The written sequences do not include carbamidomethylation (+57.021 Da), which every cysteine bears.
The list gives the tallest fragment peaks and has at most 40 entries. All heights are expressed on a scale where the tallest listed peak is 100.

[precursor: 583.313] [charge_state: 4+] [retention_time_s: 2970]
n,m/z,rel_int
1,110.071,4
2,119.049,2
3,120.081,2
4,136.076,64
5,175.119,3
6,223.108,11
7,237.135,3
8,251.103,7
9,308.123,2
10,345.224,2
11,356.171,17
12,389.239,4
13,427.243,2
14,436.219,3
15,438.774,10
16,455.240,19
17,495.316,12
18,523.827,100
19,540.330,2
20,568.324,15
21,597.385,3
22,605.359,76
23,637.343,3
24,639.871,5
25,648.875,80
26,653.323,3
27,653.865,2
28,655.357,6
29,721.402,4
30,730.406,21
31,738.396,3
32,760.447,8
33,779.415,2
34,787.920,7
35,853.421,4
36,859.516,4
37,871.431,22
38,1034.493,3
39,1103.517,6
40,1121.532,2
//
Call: AFHVLSTDYSYGLVYLRLGR (prob. 99%)
Modifications: none
Molecular formula: C109H164N28O29
Cleavages seen: 14 of 19
Precursor neutral mass: 2329.223 Da
Order not shown by the fragments: A1-H3, Y15-R17, L18-G19
Marked peaks:
- y1+ +R, 175.12
- y3+ +LG, 345.22
- y6++ +YLR, 389.24
- y7++ +V, 438.77
- y8++ +L, 495.32
- y9++ +G, 523.83
- y10++ +Y, 605.36
- y11++ +S, 648.88
- y12++ +Y, 730.41
- y13++ +D, 787.92
- b3+ +AFH, 356.17
- b4+ +V, 455.24
- b5+ +L, 568.32
- b6+ +S, 655.36
- b8+ +TD, 871.43
- b8++, 436.22
- b9+ +Y, 1034.49
- b10+ +S, 1121.53
- y5-NH3+, 597.39
- y6-NH3+, 760.45
- y7-NH3+, 859.52
- y11-H2O++, 639.87
- y12-H2O++, 721.40
- b6-H2O+, 637.34
- b7-H2O+, 738.40
- b8-H2O+, 853.42
- b10-H2O+, 1103.52
- a4+, 427.24
- a5+, 540.33
- internal-YS-CO, 223.11
- internal-HV, 237.14
- internal-YS, 251.10
- internal-SYG, 308.12
- imm H, 110.07
- imm F, 120.08
- imm Y, 136.08

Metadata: Sample details: run type: standard. Which fragmentation method? HCD. Material: synthetic peptides.